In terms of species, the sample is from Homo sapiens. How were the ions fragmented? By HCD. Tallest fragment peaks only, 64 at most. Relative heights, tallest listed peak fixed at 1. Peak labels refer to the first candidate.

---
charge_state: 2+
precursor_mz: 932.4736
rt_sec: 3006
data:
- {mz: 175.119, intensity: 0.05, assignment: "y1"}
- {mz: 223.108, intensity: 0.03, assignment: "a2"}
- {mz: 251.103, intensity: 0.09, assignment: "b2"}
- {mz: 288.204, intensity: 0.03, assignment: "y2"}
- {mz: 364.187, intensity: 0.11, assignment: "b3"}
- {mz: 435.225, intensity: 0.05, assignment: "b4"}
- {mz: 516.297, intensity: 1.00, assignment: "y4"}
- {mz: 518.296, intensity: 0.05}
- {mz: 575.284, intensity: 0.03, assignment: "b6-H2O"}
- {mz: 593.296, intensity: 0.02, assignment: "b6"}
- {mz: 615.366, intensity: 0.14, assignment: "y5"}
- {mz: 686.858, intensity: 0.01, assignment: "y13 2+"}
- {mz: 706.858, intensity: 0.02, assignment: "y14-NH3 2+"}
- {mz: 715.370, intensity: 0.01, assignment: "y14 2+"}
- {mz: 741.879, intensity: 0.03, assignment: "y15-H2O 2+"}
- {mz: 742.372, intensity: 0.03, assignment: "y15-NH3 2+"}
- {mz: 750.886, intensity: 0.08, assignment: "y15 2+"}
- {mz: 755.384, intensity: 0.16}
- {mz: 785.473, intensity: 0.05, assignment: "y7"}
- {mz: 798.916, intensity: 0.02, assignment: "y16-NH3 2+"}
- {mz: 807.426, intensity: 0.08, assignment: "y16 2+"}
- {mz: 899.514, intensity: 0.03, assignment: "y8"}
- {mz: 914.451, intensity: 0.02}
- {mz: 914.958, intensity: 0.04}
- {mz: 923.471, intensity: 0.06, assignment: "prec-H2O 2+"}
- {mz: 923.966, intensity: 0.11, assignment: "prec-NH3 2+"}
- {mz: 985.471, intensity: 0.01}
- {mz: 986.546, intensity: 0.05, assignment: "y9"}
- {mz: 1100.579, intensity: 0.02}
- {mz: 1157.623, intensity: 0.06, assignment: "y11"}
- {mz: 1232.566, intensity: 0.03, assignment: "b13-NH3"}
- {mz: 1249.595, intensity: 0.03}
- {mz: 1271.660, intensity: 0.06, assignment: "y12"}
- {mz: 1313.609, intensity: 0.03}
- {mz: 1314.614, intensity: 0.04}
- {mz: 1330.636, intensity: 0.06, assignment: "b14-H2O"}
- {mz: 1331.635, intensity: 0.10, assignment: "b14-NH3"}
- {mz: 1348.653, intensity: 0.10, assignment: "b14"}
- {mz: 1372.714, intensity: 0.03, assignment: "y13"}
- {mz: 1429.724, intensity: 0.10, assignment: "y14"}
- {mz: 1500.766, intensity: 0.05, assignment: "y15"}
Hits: {"SYIAGTNGNSNGLVPMLR": "99%"}
Mods: none
Elemental formula: C79H130N24O26S
Precursor mass error: +0.9 ppm
Share of listed intensity explained: 87%
Protein: Ribonucleoside-diphosphate reductase large subunit (RRM1, P23921)
Position in protein: 260-277
Precursor neutral mass: 1862.933 Da